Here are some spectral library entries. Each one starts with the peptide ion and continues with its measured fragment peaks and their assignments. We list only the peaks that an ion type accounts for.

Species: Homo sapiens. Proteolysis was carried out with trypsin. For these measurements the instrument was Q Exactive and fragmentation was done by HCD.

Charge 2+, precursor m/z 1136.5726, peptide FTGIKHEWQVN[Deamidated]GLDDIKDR
175.119(30)[y1] 288.134(9)[b3-H2O] 290.145(5)[y2] 306.145(10)[b3]
391.233(20)[a4] 418.240(5)[y3] 419.228(10)[b4] 531.324(29)[y4]
646.350(27)[y5] 666.370(27)[b6-H2O] 684.384(5)[b6] 813.423(23)[b7]
863.411(15)[y14^2+] 927.459(18)[y15^2+] 931.482(100)[y8] 999.503(13)[b8]
1012.510(11)[y17^2+] 1028.500(6)[y9-H2O] 1046.508(59)[y9] 1127.562(61)[b9]
1145.578(18)[y10] 1226.630(30)[b10] 1256.613(5)[y11-NH3] 1273.635(14)[y11]
1341.657(47)[b11] 1459.714(30)[y12] 1570.745(4)[y13-H2O] 1588.757(20)[y13]
1626.790(8)[b14] 1725.816(31)[y14] 1741.818(10)[b15] 1854.900(5)[b16]
2098.016(8)[b18]
Estimated probability: 0.99

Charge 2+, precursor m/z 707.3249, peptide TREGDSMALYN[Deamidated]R
102.055(10)[imm(E)] 136.075(41)[imm(Y)] 175.119(100)[y1] 241.128(21)[b2-NH3]
559.247(60)[b5] 637.328(11)[y5] 855.398(72)[y7] 961.434(31)[b9]
1027.438(22)[y9] 1156.484(26)[y10] 1239.526(69)[b11]
Estimated probability: 0.98

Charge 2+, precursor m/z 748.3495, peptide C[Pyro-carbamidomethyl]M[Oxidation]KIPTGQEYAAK
129.102(34)[y1-H2O] 130.086(2)[y1-NH3] 136.076(2)[imm(Y)] 147.112(3)[y1]
218.150(3)[y2] 227.049(2)[b2-CH4SO] 289.187(3)[y3] 291.046(3)[b2]
355.143(8)[b3-CH4SO] 384.187(2)[internal-PTGQ] 419.141(15)[b3] 452.250(4)[y4]
468.227(24)[b4-CH4SO] 482.740(2)[y9^2+] 504.230(14)[a4] 513.229(3)[internal-PTGQE]
514.214(8)[b4-H2O] 532.225(28)[b4] 581.293(2)[y5] 676.291(4)[internal-PTGQEY]
716.349(3)[p-CH4SO^2+] 766.370(5)[y7] 867.418(4)[y8] 946.461(4)[y9-H2O]
947.453(2)[y9-NH3] 964.471(100)[y9] 1044.448(2)[b9] 1077.557(5)[y10]
Estimated probability: 0.90

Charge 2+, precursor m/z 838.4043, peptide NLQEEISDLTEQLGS
101.071(81)[imm(Q)] 102.055(31)[imm(E)] 145.061(30)[y2-H2O] 163.071(30)[y2]
171.113(40)[internal-LG] 200.139(100)[a2] 228.134(57)[b2] 231.097(41)[internal-TE]
240.098(47)[internal-QE-H2O] 242.150(29)[internal-LQ] 258.108(78)[internal-QE] 258.144(43)[y3-H2O]
276.155(32)[y3] 356.192(74)[b3] 359.156(66)[internal-TEQ] 386.203(34)[y4-H2O]
387.151(46)[internal-QEE] 404.213(27)[y4] 472.240(32)[internal-LTEQ] 485.234(49)[b4]
500.234(26)[internal-LQEE] 597.250(36)[b5-NH3] 614.276(96)[b5] 710.334(32)[b6-NH3]
727.360(81)[b6] 929.418(64)[b8] 1025.479(27)[b9-NH3] 1042.503(36)[b9]
1125.542(31)[b10-H2O] 1143.555(24)[b10]
Estimated probability: 0.99

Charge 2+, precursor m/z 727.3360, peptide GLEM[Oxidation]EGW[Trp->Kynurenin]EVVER
102.055(10)[imm(E)] 143.118(48)[a2] 171.113(31)[b2] 175.119(36)[y1]
259.075(24)[internal-EM[Oxidation]-H2O] 277.085(22)[internal-EM[Oxidation]] 300.155(20)[b3] 304.161(23)[y2]
403.229(37)[y3] 502.298(31)[y4] 631.340(31)[y5] 695.333(10)[p-CH4SO^2+]
821.414(24)[y6] 878.435(100)[y7] 989.468(13)[y8-H2O] 1007.477(75)[y8]
1090.515(22)[y9-CH4SO] 1154.512(23)[y9] 1219.556(12)[y10-CH4SO] 1283.555(10)[y10]
Estimated probability: 0.90

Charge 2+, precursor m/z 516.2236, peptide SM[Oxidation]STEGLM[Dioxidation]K
102.055(17)[imm(E)] 129.102(91)[y1-H2O] 130.086(23)[y1-NH3] 147.113(35)[y1]
171.076(26)[b2-CH4SO] 235.075(34)[b2] 310.143(32)[y2] 480.247(30)[y4]
484.223(22)[p-CH4SO^2+] 609.290(19)[y5] 710.337(23)[y6] 779.359(11)[y7-H2O]
797.369(100)[y7]
Estimated probability: 0.90